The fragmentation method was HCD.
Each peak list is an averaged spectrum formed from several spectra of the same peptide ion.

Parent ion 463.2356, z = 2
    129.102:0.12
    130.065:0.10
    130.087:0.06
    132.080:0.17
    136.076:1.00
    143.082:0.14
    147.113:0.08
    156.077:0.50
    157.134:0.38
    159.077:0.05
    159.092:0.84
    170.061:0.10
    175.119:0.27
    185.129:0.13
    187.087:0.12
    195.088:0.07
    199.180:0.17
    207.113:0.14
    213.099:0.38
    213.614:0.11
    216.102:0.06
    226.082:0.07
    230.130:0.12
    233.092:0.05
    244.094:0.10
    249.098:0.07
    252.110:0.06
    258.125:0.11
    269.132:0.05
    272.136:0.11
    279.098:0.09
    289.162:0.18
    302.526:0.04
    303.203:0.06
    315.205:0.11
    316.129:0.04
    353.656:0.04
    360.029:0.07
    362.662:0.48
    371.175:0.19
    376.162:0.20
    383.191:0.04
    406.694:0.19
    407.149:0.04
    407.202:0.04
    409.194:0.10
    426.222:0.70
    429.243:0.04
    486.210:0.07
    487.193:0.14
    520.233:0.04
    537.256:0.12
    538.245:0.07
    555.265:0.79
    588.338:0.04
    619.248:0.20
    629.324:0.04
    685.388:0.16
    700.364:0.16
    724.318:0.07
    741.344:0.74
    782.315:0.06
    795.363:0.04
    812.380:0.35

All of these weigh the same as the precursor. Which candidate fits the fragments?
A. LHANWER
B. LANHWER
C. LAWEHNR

Option C.

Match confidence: 99%
Peaks accounted for:
| m/z | ion |
|---|---|
| 157.134 | a2 |
| 159.092 | imm W |
| 175.119 | y1 |
| 185.129 | b2 |
| 230.130 | internal AW-CO |
| 252.110 | internal HN |
| 258.125 | internal AW |
| 269.132 | y4-H2O^2+ |
| 272.136 | y2-NH3 |
| 289.162 | y2 |
| 316.129 | internal WE |
| 362.662 | y5-NH3^2+ |
| 371.175 | y5^2+ |
| 406.694 | y6^2+ |
| 407.202 | y6^2+ iso1 |
| 409.194 | y3-NH3 |
| 426.222 | y3 |
| 537.256 | y4-H2O |
| 555.265 | y4 |
| 724.318 | y5-NH3 |
| 741.344 | y5 |
| 812.380 | y6 |